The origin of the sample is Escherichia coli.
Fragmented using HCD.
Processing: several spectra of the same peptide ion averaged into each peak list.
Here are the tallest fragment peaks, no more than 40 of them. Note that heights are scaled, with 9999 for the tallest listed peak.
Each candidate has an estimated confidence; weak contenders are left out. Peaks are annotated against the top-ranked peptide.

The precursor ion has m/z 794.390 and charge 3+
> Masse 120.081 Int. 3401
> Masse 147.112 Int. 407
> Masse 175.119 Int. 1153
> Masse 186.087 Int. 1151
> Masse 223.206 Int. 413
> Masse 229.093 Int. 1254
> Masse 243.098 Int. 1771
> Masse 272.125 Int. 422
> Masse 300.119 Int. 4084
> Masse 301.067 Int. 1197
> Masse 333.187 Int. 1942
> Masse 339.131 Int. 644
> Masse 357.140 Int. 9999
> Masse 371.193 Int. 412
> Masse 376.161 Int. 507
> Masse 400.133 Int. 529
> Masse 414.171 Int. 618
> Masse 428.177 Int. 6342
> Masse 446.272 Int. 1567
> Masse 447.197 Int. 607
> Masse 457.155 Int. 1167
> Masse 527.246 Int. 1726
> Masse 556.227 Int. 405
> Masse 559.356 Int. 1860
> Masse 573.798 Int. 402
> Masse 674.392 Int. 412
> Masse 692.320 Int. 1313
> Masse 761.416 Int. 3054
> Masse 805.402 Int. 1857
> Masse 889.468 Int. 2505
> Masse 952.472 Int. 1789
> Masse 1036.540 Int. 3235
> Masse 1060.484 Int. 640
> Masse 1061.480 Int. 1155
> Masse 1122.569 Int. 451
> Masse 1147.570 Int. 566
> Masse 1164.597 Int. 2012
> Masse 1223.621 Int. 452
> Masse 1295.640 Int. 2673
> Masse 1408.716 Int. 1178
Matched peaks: 120.08 = Imm-F; 175.12 = y1; 186.09 = int AN; 229.09 = int NN; 243.10 = b2; 272.13 = a3; 300.12 = b3; 333.19 = y3; 339.13 = b4-18; 357.14 = b4; 376.16 = int NNF; 428.18 = b5; 446.27 = y4; 447.20 = int ANNF; 527.25 = b6; 559.36 = y5; 573.80 = y10-18^2; 761.42 = y7; 889.47 = y8; 1036.54 = y9; 1147.57 = y10-17; 1164.60 = y10; 1295.64 = y11; 1408.72 = y12
Likeliest peptide: [Formyl]-VDGGAVANNFLMQFQSDILGTR (0.99)
Mods: formylation on the N-terminus
Formula: C103H161N29O34S
Calculated monoisotopic mass: 2380.1481 Da
Matched intensity: 80%
Cleavages seen: 15 of 21
From protein: Glycerol kinase (glpK, P0A6F3)
Location: 409-430